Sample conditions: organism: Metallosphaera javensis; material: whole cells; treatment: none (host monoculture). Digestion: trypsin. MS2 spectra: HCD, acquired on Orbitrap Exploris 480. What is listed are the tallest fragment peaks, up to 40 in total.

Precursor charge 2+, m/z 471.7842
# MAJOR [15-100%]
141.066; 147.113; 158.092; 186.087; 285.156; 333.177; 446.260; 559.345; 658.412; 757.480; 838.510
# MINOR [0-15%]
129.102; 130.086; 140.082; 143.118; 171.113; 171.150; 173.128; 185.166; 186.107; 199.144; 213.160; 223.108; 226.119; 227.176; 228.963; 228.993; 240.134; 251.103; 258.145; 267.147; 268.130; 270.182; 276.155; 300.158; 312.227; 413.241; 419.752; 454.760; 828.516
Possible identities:
- NAVVILGEK (99%)
PTMs: none
Calculated mass: 941.5546 Da
Mass error: -0.8 ppm
Bonds covered: 8 of 8
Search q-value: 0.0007
Precursor neutral mass: 941.554 Da
Interpreted peaks:
129.102  y1-H2O
130.086  y1-NH3
143.118  int(AV-CO)
147.113  y1
158.092  a2
171.113  int(AV)
171.150  int(VV-CO)
185.166  int(VI-CO)
186.087  b2
199.144  int(VV)
213.160  int(VI)
227.176  int(IL)
258.145  y2-H2O
267.147  b3-H2O
268.130  b3-NH3
270.182  int(AVV)
276.155  y2
285.156  b3
312.227  int(VVI)
333.177  y3
413.241  int(ILGE)
446.260  y4
559.345  y5
658.412  y6
757.480  y7
828.516  y8